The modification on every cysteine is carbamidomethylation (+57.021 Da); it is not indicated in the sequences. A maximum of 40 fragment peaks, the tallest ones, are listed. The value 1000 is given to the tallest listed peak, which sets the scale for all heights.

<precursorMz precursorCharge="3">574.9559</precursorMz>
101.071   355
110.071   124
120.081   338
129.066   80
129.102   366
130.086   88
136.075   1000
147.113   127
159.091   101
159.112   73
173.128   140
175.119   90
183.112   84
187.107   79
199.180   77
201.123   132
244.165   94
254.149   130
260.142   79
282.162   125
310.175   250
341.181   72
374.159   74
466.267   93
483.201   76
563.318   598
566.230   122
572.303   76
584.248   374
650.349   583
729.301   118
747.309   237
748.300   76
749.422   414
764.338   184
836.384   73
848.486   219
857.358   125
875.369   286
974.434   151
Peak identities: y1 +K (147.113), y2 +Y (310.175), y4 +GV (466.267), y5 +P (563.318), y5^2 (282.162), y6 +S (650.349), y7 +V (749.422), y8 +V (848.486), b6 (584.248), b7 +Y (747.309), b8 +Q (875.369), b9 +V (974.434), y1-H2O (129.102), y1-NH3 (130.086), b7-H2O (729.301), b8-H2O (857.358), int VS-CO (159.112), int VS (187.107), int PGV (254.149), int VSPG (341.181), int PGPCA (483.201), Imm-Q (101.071), Imm-Y (136.075)
Match: TPGPCAYQVVSPGVYK
Certainty: 99%
Close rivals: nothing close
Bonds covered: 9 of 15 | Protein match: Ciliary microtubule associated protein 1B (CIMAP1B, A8MYP8) | Protein positions: 181-196 | Species: Homo sapiens | Stretches of unproven order: T1-A6, G13-V14

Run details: Sample organism: Homo sapiens. Experimental condition: material: ejaculated spermatozoa. The digest was prepared with trypsin. The spectra were recorded with HCD fragmentation.